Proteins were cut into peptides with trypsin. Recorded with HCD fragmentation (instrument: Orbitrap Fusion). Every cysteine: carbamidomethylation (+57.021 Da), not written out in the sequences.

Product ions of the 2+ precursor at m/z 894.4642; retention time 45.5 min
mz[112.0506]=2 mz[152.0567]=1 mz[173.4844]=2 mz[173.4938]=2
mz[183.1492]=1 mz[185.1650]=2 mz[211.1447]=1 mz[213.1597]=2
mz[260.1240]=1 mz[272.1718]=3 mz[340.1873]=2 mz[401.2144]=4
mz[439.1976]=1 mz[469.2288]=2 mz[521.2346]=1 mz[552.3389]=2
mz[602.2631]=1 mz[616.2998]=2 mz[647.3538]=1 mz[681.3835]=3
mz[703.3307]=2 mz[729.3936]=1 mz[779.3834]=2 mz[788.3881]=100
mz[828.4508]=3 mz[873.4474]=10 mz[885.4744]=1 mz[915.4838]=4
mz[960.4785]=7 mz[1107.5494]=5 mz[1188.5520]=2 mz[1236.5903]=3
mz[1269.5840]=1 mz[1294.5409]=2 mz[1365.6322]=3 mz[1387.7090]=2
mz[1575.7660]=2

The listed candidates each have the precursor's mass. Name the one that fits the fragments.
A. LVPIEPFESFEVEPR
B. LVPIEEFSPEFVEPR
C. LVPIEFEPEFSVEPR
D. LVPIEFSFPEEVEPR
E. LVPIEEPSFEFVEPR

LVPIEEFSPEFVEPR, choice B.

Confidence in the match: 99%
Peak assignments:
183.1492,PI-CO internal
185.1650,a(2)
211.1447,PI internal
213.1597,b(2)
272.1718,y(2)
340.1873,PIE internal
401.2144,y(3)
469.2288,PIEE internal
552.3389,b(5)
616.2998,PIEEF internal
647.3538,y(5)
681.3835,b(6)
703.3307,PIEEFS internal
779.3834,y(13)-H2O 2+
788.3881,y(13) 2+
828.4508,b(7)
873.4474,y(7)
915.4838,b(8)
960.4785,y(8)
1107.5494,y(9)
1236.5903,y(10)
1365.6322,y(11)
1387.7090,b(12)
1575.7660,y(13)